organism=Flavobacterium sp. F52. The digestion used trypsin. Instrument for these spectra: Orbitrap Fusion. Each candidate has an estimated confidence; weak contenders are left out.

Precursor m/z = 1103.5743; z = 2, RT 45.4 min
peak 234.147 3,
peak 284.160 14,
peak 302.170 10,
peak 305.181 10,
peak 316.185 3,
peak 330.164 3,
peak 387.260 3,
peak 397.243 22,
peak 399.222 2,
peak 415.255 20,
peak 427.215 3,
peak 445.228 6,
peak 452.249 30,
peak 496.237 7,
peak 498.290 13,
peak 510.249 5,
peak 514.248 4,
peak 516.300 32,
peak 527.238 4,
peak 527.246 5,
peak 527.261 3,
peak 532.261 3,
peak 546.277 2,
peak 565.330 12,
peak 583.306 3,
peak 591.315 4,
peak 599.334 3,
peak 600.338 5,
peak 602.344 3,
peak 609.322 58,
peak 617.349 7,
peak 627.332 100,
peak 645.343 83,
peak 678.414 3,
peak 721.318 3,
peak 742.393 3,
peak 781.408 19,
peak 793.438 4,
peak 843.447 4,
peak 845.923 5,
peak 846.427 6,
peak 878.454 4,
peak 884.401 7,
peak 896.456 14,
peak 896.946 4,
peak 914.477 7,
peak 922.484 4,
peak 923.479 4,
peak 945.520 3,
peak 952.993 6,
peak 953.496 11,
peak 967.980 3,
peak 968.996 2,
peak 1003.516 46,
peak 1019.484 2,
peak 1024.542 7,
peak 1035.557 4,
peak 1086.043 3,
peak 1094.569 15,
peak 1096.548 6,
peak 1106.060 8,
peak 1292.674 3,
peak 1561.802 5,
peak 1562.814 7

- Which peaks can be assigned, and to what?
  627.33 b6-18; 645.34 b6; 1003.52 y18(2+); 516.30 b5; 452.25 y4; 397.24 b4-18; 415.26 b4; 781.41 y14(2+); 1094.57 prec-18(2+); 896.46 y16(2+); 284.16 b3-18; 498.29 b5-18; 565.33 y5; 953.50 y17(2+) iso1; 302.17 b3; 305.18 y3; 1562.81 y14 iso1; 914.48 b9; 617.35 a6; 846.43 y15(2+) iso1; 952.99 y17(2+); 445.23 internal-TITE; 527.25 internal-PTAQE; 845.92 y15(2+); 1561.80 y14; 1035.56 y9; 923.48 y8 iso1; 843.45 b8; 793.44 y7; 922.48 y8; 1292.67 y11; 316.19 internal-TIT; 678.41 y6; 742.39 b7; 387.26 a4; 234.15 y2

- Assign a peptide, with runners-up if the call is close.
  TVTITEPTAQEIEDLIFASK - 99%